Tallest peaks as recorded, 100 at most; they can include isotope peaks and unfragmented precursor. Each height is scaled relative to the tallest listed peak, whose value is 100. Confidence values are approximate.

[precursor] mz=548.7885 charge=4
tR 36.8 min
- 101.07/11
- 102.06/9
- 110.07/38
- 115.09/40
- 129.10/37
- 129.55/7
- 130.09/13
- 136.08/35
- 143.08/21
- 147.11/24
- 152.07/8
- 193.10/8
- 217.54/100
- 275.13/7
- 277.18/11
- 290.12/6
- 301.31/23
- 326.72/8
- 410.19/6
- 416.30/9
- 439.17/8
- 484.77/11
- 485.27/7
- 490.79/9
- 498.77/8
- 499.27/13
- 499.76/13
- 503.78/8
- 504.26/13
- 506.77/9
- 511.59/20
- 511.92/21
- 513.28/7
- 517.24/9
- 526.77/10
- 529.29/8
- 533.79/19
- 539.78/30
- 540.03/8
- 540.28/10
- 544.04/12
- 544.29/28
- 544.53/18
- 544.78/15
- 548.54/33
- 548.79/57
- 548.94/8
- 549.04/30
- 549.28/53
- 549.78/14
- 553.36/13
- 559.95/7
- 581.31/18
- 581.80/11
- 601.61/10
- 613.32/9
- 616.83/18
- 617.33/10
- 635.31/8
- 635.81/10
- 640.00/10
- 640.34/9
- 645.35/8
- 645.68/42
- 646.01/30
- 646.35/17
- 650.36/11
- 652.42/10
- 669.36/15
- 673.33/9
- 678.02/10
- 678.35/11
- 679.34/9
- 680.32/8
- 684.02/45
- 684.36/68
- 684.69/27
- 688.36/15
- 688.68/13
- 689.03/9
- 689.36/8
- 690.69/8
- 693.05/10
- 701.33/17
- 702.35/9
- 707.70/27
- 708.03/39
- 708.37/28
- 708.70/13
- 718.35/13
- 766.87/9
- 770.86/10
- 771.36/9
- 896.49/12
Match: AADLRAAYQAHQDEVHRIK, 0.99
Modifications: none
Elemental formula: C94H150N32O29
Mass error: +0.1 ppm
Share of listed intensity explained: 54%
Bond coverage: 11 of 18
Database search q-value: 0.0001
Protein: Janus kinase and microtubule-interacting protein 1 (Jakmip1, Q8BVL9)
Order taken from the database: L4-A7, Y8-Q9, H11-Q12, D13-E14, R17-I18
Interpreted peaks:
101.07 imm. Q
102.06 imm. E
110.07 imm. H
115.09 a2
129.10 y1-H2O
130.09 y1-NH3
136.08 imm. Y
143.08 b2
147.11 y1
277.18 y4^2+
326.72 y5^2+
416.30 y3
503.78 y8-H2O^2+
504.26 y8-NH3^2+
544.29 precursor-H2O^4+
544.53 precursor-NH3^4+
544.78 precursor-NH3^4+ iso1
548.79 precursor^4+
549.04 precursor^4+ iso1
553.36 y4
581.31 y9^2+
616.83 y10^2+
617.33 y10^2+ iso1
645.68 y16^3+
646.01 y16^3+ iso1
646.35 y16^3+ iso2
652.42 y5
669.36 b7
684.02 y17^3+
684.36 y17^3+ iso1
684.69 y17^3+ iso2
707.70 y18^3+
708.03 y18^3+ iso1
708.37 y18^3+ iso2
708.70 y18^3+ iso3
770.86 b14^2+
771.36 b14^2+ iso1
896.49 y7

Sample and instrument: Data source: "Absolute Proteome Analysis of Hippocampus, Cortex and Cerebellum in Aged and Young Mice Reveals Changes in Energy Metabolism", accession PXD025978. The sample was taken from Mus musculus. The sample: strain: C57BL/10J; extract: SDS lysate, MED FASP LysC and trypsin digest. The enzyme used for digestion was trypsin. The instrument in this experiment was Q Exactive HF; ions were fragmented by HCD.